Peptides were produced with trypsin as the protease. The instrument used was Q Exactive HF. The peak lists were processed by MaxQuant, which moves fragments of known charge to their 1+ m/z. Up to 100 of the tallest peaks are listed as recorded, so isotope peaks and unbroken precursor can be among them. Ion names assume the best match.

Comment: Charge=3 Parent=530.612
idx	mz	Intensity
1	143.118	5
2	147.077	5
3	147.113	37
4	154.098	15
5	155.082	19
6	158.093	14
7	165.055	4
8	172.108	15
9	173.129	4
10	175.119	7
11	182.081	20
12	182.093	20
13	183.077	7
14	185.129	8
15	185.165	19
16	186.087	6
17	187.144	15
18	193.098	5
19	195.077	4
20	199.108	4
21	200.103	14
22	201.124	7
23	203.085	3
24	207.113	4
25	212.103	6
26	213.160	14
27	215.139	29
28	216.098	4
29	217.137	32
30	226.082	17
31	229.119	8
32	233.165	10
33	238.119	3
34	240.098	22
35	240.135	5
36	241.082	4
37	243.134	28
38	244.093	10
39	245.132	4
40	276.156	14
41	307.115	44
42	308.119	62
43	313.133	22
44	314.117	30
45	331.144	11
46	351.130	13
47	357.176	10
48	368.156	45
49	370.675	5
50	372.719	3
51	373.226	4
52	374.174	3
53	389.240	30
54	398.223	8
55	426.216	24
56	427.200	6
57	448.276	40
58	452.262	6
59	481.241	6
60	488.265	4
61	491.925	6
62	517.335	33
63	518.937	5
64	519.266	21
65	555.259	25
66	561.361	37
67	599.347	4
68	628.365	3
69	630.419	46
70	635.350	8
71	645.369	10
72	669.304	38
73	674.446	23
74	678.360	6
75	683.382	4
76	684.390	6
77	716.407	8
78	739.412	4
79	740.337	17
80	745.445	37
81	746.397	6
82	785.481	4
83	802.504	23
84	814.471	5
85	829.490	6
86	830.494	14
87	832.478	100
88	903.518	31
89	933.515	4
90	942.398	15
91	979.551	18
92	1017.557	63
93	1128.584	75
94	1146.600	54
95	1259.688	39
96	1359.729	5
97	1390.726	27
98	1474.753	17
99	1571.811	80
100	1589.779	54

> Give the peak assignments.
* 147.113 = y1
* 276.156 = y2
* 389.240 = y3
* 517.335 = y4
* 630.419 = y5
* 745.445 = y6
* 373.226 = y6^2
* 832.478 = y7
* 903.518 = y8
* 452.262 = y8^2
* 1017.557 = y9
* 1146.600 = y10
* 1259.688 = y11
* 1390.726 = y12
* 200.103 = b2
* 331.144 = b3
* 814.471 = y7-H2O
* 1128.584 = y10-H2O
* 182.093 = b2-H2O
* 183.077 = b2-NH3
* 313.133 = b3-H2O
* 314.117 = b3-NH3
* 426.216 = b4-H2O
* 427.200 = b4-NH3
* 555.259 = b5-H2O
* 669.304 = b6-H2O
* 740.337 = b7-H2O
* 942.398 = b9-H2O
* 172.108 = a2
* 158.093 = int NA-CO
* 186.087 = int NA
* 201.124 = int DI-CO
* 203.085 = int AM
* 215.139 = int LE-CO
* 216.098 = int EN-CO
* 217.137 = int ML-CO
* 226.082 = int EN-H2O
* 229.119 = int DI
* 243.134 = int LE
* 244.093 = int EN
* 245.132 = int ML
* 357.176 = int LEN
* 374.174 = int MLE

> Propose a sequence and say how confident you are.
QAMLENASDIKLEK (0.99)